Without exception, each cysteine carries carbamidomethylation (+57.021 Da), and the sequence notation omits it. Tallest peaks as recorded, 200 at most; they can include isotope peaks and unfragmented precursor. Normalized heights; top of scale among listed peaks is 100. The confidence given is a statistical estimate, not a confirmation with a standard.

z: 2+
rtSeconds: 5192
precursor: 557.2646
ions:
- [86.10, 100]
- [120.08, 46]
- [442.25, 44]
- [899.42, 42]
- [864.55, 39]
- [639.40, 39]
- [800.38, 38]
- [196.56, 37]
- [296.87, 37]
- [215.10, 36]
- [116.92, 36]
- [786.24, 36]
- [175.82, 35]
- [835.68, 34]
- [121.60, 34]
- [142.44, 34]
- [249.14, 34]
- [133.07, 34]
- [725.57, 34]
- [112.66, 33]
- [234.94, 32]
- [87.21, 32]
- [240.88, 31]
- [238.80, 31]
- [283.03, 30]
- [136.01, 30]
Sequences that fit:
  VDADDFLYR (0.60)
  none of these (0.40)
Identified fragments:
86.10,L/I immonium
120.08,F immonium
215.10,b(2)
899.42,y(7)

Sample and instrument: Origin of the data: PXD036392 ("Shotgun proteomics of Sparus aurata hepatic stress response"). The sample analysed here came from Sparus aurata. Experimental condition: material: liver; trial: net handling; time: 45 days. The peptides come from proteins digested with trypsin. These spectra were measured on Q Exactive.